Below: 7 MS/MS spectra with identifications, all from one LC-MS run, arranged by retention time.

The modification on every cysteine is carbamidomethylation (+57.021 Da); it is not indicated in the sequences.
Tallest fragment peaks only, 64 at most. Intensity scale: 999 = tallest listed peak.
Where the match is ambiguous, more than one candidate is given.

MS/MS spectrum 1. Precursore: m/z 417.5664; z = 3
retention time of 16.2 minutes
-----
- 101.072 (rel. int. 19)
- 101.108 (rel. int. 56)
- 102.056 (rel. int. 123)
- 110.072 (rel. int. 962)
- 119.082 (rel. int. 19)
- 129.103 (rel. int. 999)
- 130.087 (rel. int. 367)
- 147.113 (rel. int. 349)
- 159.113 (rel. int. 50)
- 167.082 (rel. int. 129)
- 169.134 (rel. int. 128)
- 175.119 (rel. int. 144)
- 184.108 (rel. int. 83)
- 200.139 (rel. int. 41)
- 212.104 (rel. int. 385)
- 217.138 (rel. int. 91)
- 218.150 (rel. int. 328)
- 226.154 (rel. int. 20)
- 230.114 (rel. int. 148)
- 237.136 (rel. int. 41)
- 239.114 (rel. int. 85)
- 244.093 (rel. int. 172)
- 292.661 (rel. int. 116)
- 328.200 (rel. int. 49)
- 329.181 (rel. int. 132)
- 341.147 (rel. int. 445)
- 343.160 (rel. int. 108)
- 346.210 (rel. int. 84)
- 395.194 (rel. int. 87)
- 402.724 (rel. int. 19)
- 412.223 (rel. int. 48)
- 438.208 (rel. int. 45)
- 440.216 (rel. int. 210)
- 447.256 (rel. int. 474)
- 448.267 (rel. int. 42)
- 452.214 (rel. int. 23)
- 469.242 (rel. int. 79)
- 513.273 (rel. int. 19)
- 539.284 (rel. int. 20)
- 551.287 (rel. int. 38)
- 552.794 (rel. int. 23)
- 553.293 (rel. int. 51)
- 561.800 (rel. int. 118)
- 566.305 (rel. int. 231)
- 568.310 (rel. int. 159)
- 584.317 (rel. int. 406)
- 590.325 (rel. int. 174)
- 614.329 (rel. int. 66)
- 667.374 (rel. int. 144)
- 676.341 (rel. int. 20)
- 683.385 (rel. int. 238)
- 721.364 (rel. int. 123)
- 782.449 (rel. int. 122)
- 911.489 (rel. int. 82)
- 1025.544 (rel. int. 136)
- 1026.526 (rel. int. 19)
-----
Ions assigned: imm. Q (101.072); a1 (101.108); imm. E (102.056); imm. H (110.072); y1-18 (129.103); y1-17 (130.087); y1 (147.113); int(PN-28) (184.108); y2-18 (200.139); int(PN) (212.104); y2 (218.150); b2 (226.154); int(TQ) (230.114); int(VH) (237.136); int(HT) (239.114); int(NE) (244.093); y5^2 (292.661); y3-18 (328.200); y3-17 (329.181); int(PNE) (341.147); int(NEV) (343.160); y3 (346.210); b7^2 (402.724); int(HTQA) (438.208); int(PNEV) (440.216); y4 (447.256); b4-17 (452.214); b4 (469.242); y9^2 (513.273); int(PNEVV) (539.284); b5-17 (551.287); b10^2 (552.794); y10-17^2 (553.293); y10^2 (561.800); y5-18 (566.305); b5 (568.310); y5 (584.317); b6 (667.374); int(PNEVVH) (676.341); y6 (683.385); y7 (782.449); y8 (911.489); y9 (1025.544)
Candidates:
1. KPNEVVHTQAK - very high, 99%
PTMs: none | Molecular formula: C54H91N17O17 | Backbone bonds with an ion: 10 of 10 | Precursor neutral mass: 1249.677 Da | Stretches of unproven order: none

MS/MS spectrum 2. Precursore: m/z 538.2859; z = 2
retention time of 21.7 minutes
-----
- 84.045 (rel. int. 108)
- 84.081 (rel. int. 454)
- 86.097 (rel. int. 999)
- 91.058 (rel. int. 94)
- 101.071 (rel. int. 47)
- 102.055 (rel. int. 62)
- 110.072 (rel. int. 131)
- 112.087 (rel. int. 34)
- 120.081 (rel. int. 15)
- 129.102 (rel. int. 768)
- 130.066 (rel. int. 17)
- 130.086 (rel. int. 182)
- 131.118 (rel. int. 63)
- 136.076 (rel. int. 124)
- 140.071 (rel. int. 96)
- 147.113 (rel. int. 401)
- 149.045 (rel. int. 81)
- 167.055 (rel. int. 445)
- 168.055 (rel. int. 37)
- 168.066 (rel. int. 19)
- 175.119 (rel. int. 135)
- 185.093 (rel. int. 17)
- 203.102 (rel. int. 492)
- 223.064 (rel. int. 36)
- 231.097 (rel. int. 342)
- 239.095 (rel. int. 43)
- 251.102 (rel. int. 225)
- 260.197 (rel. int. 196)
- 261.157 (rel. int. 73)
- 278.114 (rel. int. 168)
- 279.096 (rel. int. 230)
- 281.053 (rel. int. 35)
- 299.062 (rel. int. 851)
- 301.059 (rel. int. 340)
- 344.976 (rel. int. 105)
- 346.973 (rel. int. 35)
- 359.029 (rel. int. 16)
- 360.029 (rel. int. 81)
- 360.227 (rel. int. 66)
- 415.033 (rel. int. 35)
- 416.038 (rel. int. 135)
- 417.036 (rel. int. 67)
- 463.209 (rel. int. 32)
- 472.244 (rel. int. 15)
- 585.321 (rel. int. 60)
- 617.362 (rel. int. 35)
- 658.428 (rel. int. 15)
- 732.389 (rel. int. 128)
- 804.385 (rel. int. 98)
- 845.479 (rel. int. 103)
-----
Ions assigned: imm. E-18 (84.045); imm. K-17 (84.081); imm. L/I (86.097); imm. E (102.055); y1-18 (129.102); y1-17 (130.086); y1 (147.113); a2 (203.102); b2 (231.097); y2 (261.157); y3 (360.227); int(DEKV) (472.244); y5 (617.362); y6 (732.389); y7 (845.479)
Candidates:
1. TEIDEKVNK - very high, 99%
PTMs: none | Molecular formula: C45H78N12O18 | Backbone bonds with an ion: 6 of 8 | Precursor neutral mass: 1074.557 Da | Stretches of unproven order: T1-E2, E5-K6

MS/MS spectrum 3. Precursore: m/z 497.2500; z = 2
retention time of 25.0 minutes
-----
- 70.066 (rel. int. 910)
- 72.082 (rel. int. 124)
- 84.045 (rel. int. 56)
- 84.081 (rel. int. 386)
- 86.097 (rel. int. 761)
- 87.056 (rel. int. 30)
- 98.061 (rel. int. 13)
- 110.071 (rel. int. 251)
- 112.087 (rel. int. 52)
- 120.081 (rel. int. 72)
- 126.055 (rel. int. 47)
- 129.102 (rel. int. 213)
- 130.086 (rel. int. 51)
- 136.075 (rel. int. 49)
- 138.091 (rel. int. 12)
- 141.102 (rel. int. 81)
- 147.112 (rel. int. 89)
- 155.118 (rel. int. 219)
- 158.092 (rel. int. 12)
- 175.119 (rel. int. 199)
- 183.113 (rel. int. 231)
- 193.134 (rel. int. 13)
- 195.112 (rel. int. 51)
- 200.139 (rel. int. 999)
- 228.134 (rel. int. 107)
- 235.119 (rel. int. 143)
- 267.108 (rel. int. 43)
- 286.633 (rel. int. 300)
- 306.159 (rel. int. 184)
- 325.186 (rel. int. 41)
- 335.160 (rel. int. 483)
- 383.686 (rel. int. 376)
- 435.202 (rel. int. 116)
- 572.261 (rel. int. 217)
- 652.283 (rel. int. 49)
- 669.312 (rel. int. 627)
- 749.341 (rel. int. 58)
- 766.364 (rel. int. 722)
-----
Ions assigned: imm. P (70.066); imm. E-18 (84.045); imm. L/I (86.097); a1 (87.056); imm. H (110.071); imm. R-17 (112.087); y1-17 (158.092); y1 (175.119); int(PP) (195.112); a2 (200.139); b2 (228.134); int(PH) (235.119); int(HE) (267.108); y4^2 (286.633); y2 (306.159); b3 (325.186); y5^2 (335.160); y6^2 (383.686); y3 (435.202); y4 (572.261); y5-17 (652.283); y5 (669.312); y6-17 (749.341); y6 (766.364)
Candidates:
1. NLPPHEMR - very high, 99%
PTMs: none | Molecular formula: C42H68N14O12S | Backbone bonds with an ion: 6 of 7 | Precursor neutral mass: 992.485 Da | Stretches of unproven order: N1-L2

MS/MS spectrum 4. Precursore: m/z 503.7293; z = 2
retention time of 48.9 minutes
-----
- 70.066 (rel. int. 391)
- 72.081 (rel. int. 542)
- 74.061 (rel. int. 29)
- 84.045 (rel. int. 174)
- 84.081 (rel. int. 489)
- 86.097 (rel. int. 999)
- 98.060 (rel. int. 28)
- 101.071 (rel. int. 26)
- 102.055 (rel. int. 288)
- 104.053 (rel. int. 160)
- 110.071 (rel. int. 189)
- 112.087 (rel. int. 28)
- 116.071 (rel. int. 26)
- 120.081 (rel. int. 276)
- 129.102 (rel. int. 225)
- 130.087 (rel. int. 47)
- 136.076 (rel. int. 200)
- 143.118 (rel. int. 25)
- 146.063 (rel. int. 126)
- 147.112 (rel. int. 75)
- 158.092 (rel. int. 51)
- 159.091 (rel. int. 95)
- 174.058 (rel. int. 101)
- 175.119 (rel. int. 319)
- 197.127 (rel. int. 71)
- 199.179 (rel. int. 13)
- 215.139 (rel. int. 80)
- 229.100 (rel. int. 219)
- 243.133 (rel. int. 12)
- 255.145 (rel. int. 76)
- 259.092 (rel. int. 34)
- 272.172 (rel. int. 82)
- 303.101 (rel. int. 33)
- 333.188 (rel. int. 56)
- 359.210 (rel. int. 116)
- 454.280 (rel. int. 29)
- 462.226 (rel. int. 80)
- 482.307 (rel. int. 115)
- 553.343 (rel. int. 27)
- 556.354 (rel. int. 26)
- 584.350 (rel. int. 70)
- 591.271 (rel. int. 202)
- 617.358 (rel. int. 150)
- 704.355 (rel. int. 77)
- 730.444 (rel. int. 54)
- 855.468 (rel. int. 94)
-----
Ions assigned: imm. E-18 (84.045); imm. L/I (86.097); imm. E (102.055); imm. M (104.053); imm. R-17 (112.087); a1 (146.063); y1-17 (158.092); b1 (174.058); y1 (175.119); b2 (303.101); y3 (333.188); y4 (462.226); y5 (591.271); y6 (704.355)
Candidates:
1. (ac)-MEIEEASR - very high, 99%
PTMs: acetylation on the N-terminus | Molecular formula: C40H67N11O17S | Backbone bonds with an ion: 6 of 7 | Precursor neutral mass: 1005.444 Da | Stretches of unproven order: A6-S7

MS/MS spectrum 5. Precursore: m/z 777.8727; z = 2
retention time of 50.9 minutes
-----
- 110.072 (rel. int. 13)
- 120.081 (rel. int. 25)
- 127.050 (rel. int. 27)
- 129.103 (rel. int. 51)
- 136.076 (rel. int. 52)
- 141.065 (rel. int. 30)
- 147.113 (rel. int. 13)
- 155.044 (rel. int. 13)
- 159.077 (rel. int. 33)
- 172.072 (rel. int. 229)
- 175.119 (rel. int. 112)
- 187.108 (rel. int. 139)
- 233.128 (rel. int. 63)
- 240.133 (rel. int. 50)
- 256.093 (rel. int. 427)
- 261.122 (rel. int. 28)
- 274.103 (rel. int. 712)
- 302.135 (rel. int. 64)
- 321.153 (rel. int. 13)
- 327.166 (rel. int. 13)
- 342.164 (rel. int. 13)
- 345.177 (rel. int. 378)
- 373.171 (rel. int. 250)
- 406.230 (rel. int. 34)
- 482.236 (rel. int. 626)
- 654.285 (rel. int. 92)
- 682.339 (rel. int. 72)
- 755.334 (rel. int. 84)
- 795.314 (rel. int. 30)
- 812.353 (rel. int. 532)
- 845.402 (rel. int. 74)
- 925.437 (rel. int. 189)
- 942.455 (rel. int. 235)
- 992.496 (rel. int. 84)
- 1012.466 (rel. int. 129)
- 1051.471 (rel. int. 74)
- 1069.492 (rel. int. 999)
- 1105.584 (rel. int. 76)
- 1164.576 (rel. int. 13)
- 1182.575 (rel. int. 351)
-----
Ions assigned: imm. Y (136.076); b2-18 (141.065); b2 (159.077); y1 (175.119); b3-18 (256.093); b3 (274.103); int(SDV) (302.135); y2-17 (321.153); a4 (345.177); b4 (373.171); y4 (482.236); y6 (654.285); y7 (755.334); y8 (812.353); y9 (925.437); y10 (1012.466); y11-18 (1051.471); y11 (1069.492); y12 (1182.575)
Candidates:
1. ASDVIGSLGTGDGSYR - very high, 99%
PTMs: none | Molecular formula: C64H103N19O26 | Backbone bonds with an ion: 11 of 15 | Precursor neutral mass: 1553.731 Da | Stretches of unproven order: A1-S2, G11-D12, G13-Y15

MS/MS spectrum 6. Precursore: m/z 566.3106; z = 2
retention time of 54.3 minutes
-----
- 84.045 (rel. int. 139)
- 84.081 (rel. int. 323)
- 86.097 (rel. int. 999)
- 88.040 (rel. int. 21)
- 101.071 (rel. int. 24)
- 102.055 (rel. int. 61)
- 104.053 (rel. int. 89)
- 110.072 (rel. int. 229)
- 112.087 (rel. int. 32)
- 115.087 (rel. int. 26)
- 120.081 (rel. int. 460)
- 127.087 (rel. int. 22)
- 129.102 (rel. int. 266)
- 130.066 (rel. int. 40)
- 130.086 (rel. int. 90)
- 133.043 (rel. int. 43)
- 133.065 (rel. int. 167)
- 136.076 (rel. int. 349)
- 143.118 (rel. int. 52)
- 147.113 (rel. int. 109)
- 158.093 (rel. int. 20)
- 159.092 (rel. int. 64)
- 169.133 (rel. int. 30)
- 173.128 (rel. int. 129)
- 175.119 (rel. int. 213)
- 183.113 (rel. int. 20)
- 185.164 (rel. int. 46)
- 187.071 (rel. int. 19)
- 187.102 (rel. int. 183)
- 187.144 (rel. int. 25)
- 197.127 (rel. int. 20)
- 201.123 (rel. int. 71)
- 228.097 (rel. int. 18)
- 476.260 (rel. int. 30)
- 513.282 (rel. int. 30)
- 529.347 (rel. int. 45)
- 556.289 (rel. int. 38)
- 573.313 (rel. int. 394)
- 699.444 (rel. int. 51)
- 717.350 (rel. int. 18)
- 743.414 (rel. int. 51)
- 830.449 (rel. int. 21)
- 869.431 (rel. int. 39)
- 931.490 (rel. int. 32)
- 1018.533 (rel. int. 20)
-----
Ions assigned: imm. L/I (86.097); imm. R-17 (112.087); imm. F (120.081); y1-17 (158.093); a2 (173.128); y1 (175.119); b2-18 (183.113); b2 (201.123); y4 (476.260); y5-17 (556.289); y5 (573.313); y7 (743.414); y8 (830.449); y9 (931.490); y10 (1018.533)
Candidates:
1. ISTSGIPPFGR - very high, 99%
PTMs: none | Molecular formula: C51H82N14O15 | Backbone bonds with an ion: 7 of 10 | Precursor neutral mass: 1130.607 Da | Stretches of unproven order: G5-I6, P8-G10

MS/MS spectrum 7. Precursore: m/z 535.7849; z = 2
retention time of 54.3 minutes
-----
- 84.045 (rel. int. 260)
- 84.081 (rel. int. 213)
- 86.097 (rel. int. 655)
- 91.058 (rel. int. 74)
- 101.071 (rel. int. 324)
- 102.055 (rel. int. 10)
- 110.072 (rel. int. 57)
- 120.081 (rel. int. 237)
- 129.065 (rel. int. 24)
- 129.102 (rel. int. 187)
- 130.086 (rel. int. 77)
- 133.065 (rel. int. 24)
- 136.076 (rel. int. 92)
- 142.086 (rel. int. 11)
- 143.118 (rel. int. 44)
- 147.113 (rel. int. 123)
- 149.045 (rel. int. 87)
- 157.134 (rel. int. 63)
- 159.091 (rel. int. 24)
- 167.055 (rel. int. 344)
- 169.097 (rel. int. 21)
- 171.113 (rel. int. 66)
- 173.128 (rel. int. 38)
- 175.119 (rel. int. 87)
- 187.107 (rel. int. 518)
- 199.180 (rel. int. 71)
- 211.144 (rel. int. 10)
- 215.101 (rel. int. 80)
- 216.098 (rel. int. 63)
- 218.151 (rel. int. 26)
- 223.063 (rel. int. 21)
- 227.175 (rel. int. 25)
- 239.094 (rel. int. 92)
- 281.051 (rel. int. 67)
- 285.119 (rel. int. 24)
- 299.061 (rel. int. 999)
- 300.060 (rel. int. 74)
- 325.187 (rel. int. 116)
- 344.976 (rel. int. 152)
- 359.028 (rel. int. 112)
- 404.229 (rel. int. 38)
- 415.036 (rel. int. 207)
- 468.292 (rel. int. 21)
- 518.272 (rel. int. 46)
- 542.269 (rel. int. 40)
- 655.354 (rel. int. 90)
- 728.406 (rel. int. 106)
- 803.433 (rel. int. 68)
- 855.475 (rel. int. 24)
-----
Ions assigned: imm. Q-17 (84.045); imm. K-17 (84.081); imm. L/I (86.097); imm. Q (101.071); y1-18 (129.102); y1-17 (130.086); y1 (147.113); imm. W (159.091); a2 (187.107); b2 (215.101); y2 (218.151); int(VQP) (325.187); y3 (404.229); y4 (518.272); y6 (728.406)
Candidates:
1. DVQPLNWAK - very high, 99%
PTMs: none | Molecular formula: C49H75N13O14 | Backbone bonds with an ion: 6 of 8 | Protein match: Cysteine-rich receptor-like protein kinase 3 (CRK3, Q9CAL2) | Protein positions: 413-421 | Protein's organism: Arabidopsis thaliana | Precursor neutral mass: 1069.555 Da | Stretches of unproven order: D1-V2, P4-L5

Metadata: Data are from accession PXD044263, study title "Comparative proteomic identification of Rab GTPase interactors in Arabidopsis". Origin (species): Arabidopsis thaliana. Liquid-grown seedling roots treated with NAA; DTSSP crosslinking, microsome solubilisation in CHAPS, anti-GFP magnetic bead co-IP; short SDS-PAGE, in-gel trypsin digestion; C18 nanoLC 60 min gradient, Q Exactive HF, top-12 HCD. Sample conditions: strain: Col-0; material: roots; treatment: naphthyl acetic acid; dose: 5 µM; time: 3 days after treatment (17 days growth); medium: 0.3x Murashige and Skoog, 1% sucrose, liquid; extract: anti-GFP co-immunoprecipitation of crosslinked microsomes. The proteins had been digested by trypsin.